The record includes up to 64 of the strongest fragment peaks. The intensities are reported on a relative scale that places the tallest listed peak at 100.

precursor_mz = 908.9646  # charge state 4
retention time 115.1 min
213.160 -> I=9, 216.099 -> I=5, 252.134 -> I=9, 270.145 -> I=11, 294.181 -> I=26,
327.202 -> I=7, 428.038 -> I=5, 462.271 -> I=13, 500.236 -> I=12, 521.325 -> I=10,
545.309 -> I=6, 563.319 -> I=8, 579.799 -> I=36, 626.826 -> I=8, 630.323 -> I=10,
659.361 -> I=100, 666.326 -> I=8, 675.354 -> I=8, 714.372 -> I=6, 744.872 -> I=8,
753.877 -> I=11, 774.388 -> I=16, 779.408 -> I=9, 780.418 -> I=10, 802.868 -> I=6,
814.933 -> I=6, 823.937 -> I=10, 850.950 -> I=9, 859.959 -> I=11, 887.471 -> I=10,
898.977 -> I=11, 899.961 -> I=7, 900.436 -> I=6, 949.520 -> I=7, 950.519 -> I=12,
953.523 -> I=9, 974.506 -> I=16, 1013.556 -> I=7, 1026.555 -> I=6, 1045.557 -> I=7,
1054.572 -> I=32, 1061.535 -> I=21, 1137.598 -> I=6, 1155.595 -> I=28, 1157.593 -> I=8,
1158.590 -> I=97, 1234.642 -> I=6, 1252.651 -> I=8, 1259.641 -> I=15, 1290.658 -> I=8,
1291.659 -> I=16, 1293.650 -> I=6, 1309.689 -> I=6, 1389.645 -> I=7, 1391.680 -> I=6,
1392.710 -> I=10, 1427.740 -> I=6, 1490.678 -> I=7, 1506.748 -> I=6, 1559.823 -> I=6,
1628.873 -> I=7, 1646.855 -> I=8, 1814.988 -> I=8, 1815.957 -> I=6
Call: ESQLAHIK[+4.0251]DEPPPLS[+79.9663]PAPLTPATPSSLDPFFSR[+6.0201]
Confidence in the match: moderate, 75%
Lower-ranked matches: ESQLAHIK[+4.0251]DEPPPLSPAPLT[+79.9663]PATPSSLDPFFSR[+6.0201] (very weak, 25%)
Too few site-determining ions to place the modification firmly.
Annotated peaks, taking the likeliest candidate: 216.099 -> SQ internal, 252.134 -> TPA-H2O internal, 270.145 -> TPA internal, 500.236 -> PSSLD internal, 579.799 -> y10^2, 626.826 -> b11^2, 630.323 -> y11^2, 659.361 -> y5, 666.326 -> b6, 675.354 -> b12^2, 714.372 -> y13^2, 774.388 -> y6, 779.408 -> b7, 780.418 -> b14^2, 814.933 -> b15-H3PO4^2, 887.471 -> y7, 898.977 -> b17-H3PO4^2, 974.506 -> y8, 1026.555 -> b9, 1054.572 -> b20-H3PO4^2, 1061.535 -> y9, 1137.598 -> b10-H2O, 1155.595 -> b10, 1158.590 -> y10, 1234.642 -> b11-H2O, 1252.651 -> b11, 1259.641 -> y11, 1427.740 -> y13, 1559.823 -> b14, 1628.873 -> b15-H3PO4

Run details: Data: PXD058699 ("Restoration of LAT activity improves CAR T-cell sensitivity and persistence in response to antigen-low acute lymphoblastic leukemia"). Sample: Homo sapiens. Experimental condition: strain: Jurkat (CD22BBz CAR clone) co-incubated with NALM6; material: cells; time: 15 min co-incubation; extract: phosphopeptides (TiO2 and Fe-NTA enrichment); fraction: high pH fraction 5. Proteolytic enzyme: trypsin. For these measurements the instrument was Q Exactive HF-X and fragmentation was done by HCD.